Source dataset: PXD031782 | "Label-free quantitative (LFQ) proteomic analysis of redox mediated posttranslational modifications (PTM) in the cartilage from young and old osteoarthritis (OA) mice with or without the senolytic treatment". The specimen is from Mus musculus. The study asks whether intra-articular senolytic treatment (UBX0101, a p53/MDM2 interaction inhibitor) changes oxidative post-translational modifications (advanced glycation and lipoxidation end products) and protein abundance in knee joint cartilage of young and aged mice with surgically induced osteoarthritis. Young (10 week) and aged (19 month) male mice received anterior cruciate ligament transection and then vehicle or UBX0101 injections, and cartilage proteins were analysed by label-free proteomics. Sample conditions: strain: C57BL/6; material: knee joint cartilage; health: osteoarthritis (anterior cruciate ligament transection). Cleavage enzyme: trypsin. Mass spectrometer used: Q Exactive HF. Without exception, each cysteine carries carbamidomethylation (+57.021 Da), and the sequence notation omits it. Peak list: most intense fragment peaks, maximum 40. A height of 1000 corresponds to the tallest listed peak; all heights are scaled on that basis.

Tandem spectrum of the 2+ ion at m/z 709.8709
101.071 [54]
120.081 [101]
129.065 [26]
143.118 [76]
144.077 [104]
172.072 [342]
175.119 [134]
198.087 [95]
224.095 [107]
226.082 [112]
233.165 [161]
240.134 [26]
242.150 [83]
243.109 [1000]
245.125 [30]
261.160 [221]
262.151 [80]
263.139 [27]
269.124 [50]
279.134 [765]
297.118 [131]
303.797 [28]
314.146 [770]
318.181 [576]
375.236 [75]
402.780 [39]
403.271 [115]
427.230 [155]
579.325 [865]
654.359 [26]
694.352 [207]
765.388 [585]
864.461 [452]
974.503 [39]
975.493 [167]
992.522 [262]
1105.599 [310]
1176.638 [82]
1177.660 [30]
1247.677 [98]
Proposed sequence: [Carbamyl]-QAALQVADGFISR (fairly high, 90%)
Modified residues: carbamylation on the N-terminus
Monoisotopic mass: 1417.7314 Da
Error: -2.9 ppm
Matched intensity: 84%
Protein match: Macrophage-capping protein (Capg, P24452)
Annotation:
101.071 [54] imm(Q)
120.081 [101] imm(F)
129.065 [26] unknown
143.118 [76] unknown
144.077 [104] a1+
172.072 [342] b1+
175.119 [134] y1+
198.087 [95] unknown
224.095 [107] unknown
226.082 [112] b2-NH3+
233.165 [161] int FI-CO
240.134 [26] unknown
242.150 [83] int LQ
243.109 [1000] b2+
245.125 [30] y2-NH3+
261.160 [221] int FI
262.151 [80] y2+
263.139 [27] unknown
269.124 [50] unknown
279.134 [765] unknown
297.118 [131] b3-NH3+
303.797 [28] unknown
314.146 [770] b3+
318.181 [576] int GFI
375.236 [75] y3+
402.780 [39] unknown
403.271 [115] unknown
427.230 [155] b4+
579.325 [865] y5+
654.359 [26] b6+
694.352 [207] y6+
765.388 [585] y7+
864.461 [452] y8+
974.503 [39] y9-H2O+
975.493 [167] y9-NH3+
992.522 [262] y9+
1105.599 [310] y10+
1176.638 [82] y11+
1177.660 [30] unknown
1247.677 [98] y12+